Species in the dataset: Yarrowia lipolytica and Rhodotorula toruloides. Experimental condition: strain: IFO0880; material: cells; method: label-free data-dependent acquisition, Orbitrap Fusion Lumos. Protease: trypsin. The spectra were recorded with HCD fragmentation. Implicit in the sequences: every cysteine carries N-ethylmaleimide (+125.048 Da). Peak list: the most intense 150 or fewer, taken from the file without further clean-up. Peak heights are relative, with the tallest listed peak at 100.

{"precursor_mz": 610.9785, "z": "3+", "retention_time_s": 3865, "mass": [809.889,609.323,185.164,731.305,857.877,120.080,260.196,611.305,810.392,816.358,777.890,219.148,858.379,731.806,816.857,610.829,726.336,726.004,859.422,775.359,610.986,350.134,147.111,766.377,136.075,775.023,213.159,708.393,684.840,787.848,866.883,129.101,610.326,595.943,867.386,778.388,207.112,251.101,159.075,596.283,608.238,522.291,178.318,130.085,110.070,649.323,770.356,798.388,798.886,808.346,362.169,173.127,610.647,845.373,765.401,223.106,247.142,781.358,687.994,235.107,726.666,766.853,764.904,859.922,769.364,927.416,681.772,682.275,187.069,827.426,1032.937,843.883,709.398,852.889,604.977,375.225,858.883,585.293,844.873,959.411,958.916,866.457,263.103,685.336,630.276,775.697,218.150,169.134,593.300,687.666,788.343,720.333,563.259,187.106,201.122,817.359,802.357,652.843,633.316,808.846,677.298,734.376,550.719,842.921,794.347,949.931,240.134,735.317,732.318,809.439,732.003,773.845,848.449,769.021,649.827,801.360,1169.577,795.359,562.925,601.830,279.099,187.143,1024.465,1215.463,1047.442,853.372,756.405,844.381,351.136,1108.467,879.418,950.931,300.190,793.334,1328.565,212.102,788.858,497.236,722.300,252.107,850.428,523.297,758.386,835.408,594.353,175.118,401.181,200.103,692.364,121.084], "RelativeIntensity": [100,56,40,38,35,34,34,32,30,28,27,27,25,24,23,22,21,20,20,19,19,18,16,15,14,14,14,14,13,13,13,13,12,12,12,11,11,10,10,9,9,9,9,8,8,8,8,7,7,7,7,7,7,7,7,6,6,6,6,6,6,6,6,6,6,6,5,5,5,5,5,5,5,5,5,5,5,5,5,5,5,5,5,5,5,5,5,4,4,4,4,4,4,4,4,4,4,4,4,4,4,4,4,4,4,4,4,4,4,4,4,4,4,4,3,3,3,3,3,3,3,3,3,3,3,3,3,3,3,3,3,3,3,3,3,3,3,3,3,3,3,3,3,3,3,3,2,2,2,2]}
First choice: IVSYAQGFM(+15.99)LMREAAK (confidence 50%); alternatively IVSYAQGFMLM(+15.99)REAAK (confidence 45%)
The doubt is over which residue is modified.
Peak annotations, assuming the first: 147.111 = y(1), 218.150 = y(2), 1169.577 = y(10), 585.293 = y(10)^2, 649.323 = y(11)^2, 684.840 = y(12)^2, 766.377 = y(13)^2, 809.889 = y(14)^2, 859.422 = y(15)^2, 213.159 = b(2), 300.190 = b(3), 842.921 = b(15)^2, 129.101 = y(1)-H2O, 130.085 = y(1)-NH3, 201.122 = y(2)-NH3, 652.843 = y(12)-CH4SO^2, 734.376 = y(13)-CH4SO^2, 777.890 = y(14)-CH4SO^2, 827.426 = y(15)-CH4SO^2, 850.428 = y(15)-H2O^2, 798.388 = b(14)-H2O^2, 185.164 = a(2), 604.977 = p-H2O^3, 120.080 = F immonium, 136.075 = Y immonium, 121.084 = F immonium isotope, 649.827 = y(11)^2 isotope, 685.336 = y(12)^2 isotope, 778.388 = y(14)-CH4SO^2 isotope, 798.886 = b(14)-H2O^2 isotope, 810.392 = y(14)^2 isotope, 859.922 = y(15)^2 isotope